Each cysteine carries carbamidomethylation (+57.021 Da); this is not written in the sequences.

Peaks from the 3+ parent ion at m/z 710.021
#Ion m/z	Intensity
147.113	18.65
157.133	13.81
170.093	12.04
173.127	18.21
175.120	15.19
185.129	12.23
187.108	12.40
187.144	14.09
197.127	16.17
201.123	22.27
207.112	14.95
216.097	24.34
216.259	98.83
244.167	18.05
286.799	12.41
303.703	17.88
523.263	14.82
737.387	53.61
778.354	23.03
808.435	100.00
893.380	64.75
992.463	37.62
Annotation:
175.120: y(1) +R
523.263: y(4) +NFS
737.387: y(6) +TI
808.435: y(7) +A
778.354: b(6)
893.380: b(7) +D
992.463: b(8) +V
201.123: a(2)
157.133: internal LA-CO
185.129: internal LA
216.097: internal NT
Leading candidate: DIRDMFDVNTLATINFSR
Estimated confidence: strong, 90%
Modified residues: none
Elemental formula: C92H146N26O30S
Calculated monoisotopic mass: 2127.0419 Da
Bond coverage: 7 of 17
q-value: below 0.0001
Protein match: SDR family oxidoreductase (IGS65_001305, A0AAX1K2Z7)
Species: Streptococcus mutans
Measured neutral mass: 2127.041 Da
Residues the ladder does not order: D1-F6, N9-L11, T13-I14, N15-S17

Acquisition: Taxon: Streptococcus mutans serotype C. Conditions of this sample: material: cytoplasmic membrane; medium: Terleckyj defined medium; genotype: srtA deletion. Proteins were proteolysed with trypsin. Spectra were acquired on Q Exactive HF.